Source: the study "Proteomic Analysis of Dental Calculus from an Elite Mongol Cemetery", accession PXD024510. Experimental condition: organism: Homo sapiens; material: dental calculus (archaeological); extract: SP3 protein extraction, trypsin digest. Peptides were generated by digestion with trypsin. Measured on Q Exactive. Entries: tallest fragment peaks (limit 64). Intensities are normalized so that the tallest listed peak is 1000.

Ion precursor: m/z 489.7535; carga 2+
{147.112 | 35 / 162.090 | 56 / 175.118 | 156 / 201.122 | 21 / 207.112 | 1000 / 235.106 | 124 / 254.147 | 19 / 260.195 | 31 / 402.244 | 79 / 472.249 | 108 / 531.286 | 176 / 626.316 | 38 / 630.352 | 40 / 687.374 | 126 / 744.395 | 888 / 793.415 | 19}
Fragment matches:
175.118	y1 +R
402.244	y3 +VQ
531.286	y4 +Q[Deamidated]
630.352	y5 +V
687.374	y6 +G
744.395	y7 +G
235.106	b2 +SF
207.112	a2
Candidate: SFGGVQ[Deamidated]VQR
Estimated probability: 0.95
Modifications: deamidation on Q6; Calculated monoisotopic mass: 977.4930 Da; Mass error: -0.6 ppm; Matched intensity: 89%; Cleavages seen: 6 of 8; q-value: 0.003; Neutral mass: 977.492 Da; Stretches of unproven order: S1-F2, V7-Q8